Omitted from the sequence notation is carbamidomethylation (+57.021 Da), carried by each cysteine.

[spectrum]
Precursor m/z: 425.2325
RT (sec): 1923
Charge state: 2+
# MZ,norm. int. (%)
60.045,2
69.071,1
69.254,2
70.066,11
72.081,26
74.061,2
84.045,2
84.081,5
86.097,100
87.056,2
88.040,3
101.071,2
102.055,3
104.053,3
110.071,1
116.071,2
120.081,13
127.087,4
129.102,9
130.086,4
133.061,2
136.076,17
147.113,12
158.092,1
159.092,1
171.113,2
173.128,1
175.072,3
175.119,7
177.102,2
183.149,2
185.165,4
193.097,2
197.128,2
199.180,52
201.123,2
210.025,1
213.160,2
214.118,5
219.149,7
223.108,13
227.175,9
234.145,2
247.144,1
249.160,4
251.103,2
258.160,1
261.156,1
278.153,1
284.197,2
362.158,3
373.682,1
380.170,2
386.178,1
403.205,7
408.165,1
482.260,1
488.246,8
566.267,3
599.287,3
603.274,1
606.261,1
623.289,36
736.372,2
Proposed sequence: LIGYGGNR - 0.98
Modifications: none
Molecular formula: C37H60N12O11
Precursor error: -0.0 ppm
Share of listed intensity explained: 56%
Backbone bonds with an ion: 5 of 7
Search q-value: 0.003
From protein: Glycosyl transferase family 1 domain-containing protein (PLOB_00045706, A0ABN8N6B5)
Residues: 336-343
Cleavage: one end was not made by the enzyme
Order taken from the database: G5-N7
Peak annotations: [(86.10, "imm L/I"), (87.06, "imm N"), (136.08, "imm Y"), (158.09, "y1-NH3"), (171.11, "internal IG"), (175.12, "y1"), (199.18, "a2"), (227.18, "b2"), (284.20, "b3"), (386.18, "y4-NH3"), (403.21, "y4"), (566.27, "y5"), (606.26, "y6-NH3"), (623.29, "y6"), (736.37, "y7")]

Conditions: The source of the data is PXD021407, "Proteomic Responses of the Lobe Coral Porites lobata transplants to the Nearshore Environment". Source species: Porites lobata. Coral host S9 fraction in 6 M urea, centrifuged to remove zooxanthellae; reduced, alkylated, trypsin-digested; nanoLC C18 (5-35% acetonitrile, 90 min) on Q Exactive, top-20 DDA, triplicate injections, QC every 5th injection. The proteins had been digested by trypsin. The fragmentation method was HCD, and the measurements were made on Q Exactive.